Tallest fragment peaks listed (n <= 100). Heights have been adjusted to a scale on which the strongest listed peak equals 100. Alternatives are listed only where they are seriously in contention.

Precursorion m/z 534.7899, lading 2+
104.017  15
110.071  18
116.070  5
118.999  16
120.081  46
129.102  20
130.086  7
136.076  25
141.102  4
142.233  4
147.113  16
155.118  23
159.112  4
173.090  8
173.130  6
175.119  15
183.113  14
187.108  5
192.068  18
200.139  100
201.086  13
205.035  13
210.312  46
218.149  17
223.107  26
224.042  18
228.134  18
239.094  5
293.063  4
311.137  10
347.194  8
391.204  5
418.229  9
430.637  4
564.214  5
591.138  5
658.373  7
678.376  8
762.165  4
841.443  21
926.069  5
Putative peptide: NIYFLAEAK (prob. 0.99)
Calculated mass: 1067.5651 Da
Intensity explained: 53%
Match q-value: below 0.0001
Taxon: Bacillus subtilis
Order taken from the database: N1-I2, F4-L5
Fragment ions: 200.139 [a2], 120.081 [Imm-F], 136.076 [Imm-Y], 841.443 [y7], 129.102 [y1-H2O], 228.134 [b2], 218.149 [y2], 147.113 [y1], 201.086 [internal AE], 311.137 [internal YF], 418.229 [y4], 347.194 [y3], 173.090 [internal AE-CO], 678.376 [y6], 130.086 [y1-NH3]

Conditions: The sample material stems from Bacillus subtilis subsp. subtilis str. 168. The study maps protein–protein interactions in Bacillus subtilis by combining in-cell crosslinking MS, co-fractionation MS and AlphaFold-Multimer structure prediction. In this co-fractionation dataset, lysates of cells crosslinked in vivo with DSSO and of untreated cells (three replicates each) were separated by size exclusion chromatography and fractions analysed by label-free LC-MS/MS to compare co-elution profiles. Sample details: strain: 168. The proteins underwent trypsin digestion. Acquisition was done on Q Exactive.